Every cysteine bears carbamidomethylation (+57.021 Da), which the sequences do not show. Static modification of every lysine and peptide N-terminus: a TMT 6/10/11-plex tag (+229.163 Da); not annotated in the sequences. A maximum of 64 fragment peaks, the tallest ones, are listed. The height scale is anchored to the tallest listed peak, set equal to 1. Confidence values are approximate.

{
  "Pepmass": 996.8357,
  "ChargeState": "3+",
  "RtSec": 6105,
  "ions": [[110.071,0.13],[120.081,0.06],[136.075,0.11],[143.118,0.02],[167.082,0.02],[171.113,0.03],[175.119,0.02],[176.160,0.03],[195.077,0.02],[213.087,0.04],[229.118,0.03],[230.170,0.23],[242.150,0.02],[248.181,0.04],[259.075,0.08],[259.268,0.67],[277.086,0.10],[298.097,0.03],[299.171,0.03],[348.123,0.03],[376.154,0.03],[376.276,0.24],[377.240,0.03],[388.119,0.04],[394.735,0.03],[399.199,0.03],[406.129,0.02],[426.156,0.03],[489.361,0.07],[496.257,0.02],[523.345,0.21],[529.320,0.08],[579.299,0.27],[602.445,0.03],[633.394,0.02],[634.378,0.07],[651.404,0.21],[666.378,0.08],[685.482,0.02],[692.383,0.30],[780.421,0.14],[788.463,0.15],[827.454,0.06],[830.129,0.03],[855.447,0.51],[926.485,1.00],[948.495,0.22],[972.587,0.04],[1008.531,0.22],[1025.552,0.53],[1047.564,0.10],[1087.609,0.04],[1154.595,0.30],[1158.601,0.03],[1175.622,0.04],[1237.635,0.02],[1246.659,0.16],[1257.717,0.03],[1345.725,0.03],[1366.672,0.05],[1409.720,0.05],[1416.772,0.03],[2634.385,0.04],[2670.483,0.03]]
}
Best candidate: FSDLYAVEM(+15.99)EAAAVAQVCHQFK (confidence 99%)
Modifications: oxidation on M9 | Molecular formula: C128[13C]8H208N30[15N]2O39S2 | Monoisotopic mass: 2987.4927 Da | Error: -2.5 ppm | Explained intensity: 76% | Backbone bonds with an ion: 17 of 21 | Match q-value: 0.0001 | Taxon: Bacillus subtilis | Measured neutral mass: 2987.485 Da | Residues whose order the peaks leave open: S2-D3, M9-A12
Interpreted peaks:
- 110.071: imm. H
- 120.081: imm. F
- 136.075: imm. Y
- 143.118: int. AV-CO
- 171.113: int. AV
- 229.118: int. DL
- 230.170: cleaved tag
- 242.150: int. AAV
- 259.075: int. EM(+15.99)-H2O
- 277.086: int. EM(+15.99)
- 298.097: int. CH
- 299.171: int. VAQ
- 348.123: int. M(+15.99)EA
- 376.154: int. VEM(+15.99)
- 376.276: y1
- 377.240: b1
- 388.119: int. EM(+15.99)E-H2O
- 394.735: y4^2
- 406.129: int. EM(+15.99)E
- 426.156: int. CHQ
- 523.345: y2
- 579.299: b3
- 633.394: y3-H2O
- 634.378: y3-NH3
- 651.404: y3
- 692.383: b4
- 788.463: y4
- 827.454: a5
- 855.447: b5
- 926.485: b6
- 948.495: y5
- 1025.552: b7
- 1047.564: y6
- 1154.595: b8
- 1158.601: y7-NH3
- 1175.622: y7
- 1237.635: b9-CH4SO
- 1246.659: y8
- 1345.725: y9
- 1366.672: b10-CH4SO
- 1416.772: y10

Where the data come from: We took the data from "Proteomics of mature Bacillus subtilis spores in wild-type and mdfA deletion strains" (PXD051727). Species sampled: Bacillus subtilis PY79. Proteolysis: trypsin. These spectra were measured on Orbitrap Fusion.